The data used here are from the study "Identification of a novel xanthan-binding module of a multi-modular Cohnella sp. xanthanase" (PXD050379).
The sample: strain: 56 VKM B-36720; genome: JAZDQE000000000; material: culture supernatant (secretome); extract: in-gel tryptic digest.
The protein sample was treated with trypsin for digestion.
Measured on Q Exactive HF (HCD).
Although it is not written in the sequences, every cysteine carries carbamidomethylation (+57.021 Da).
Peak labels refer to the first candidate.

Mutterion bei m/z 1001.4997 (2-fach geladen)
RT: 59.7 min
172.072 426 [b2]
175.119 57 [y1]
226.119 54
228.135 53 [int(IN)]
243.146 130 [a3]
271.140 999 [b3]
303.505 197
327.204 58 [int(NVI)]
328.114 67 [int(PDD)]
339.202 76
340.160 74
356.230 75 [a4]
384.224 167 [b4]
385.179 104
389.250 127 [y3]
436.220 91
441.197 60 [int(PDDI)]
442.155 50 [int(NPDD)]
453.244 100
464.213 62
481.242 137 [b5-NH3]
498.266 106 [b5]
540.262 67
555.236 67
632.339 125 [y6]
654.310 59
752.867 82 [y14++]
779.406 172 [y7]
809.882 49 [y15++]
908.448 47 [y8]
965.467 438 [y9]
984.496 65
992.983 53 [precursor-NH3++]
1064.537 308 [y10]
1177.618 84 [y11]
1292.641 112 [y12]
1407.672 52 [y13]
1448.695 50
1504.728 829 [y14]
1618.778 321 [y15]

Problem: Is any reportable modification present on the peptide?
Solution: No reportable modification.

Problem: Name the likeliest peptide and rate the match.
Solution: GNVINPDDIVGEFGADTLR
Chance of being right: 99%
Runners-up: none close

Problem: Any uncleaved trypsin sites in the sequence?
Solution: Missed cleavages: none.

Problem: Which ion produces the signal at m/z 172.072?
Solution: The peak at m/z 172.072 is the ion b2, which here means the first 2 residues (GN), charge 1+.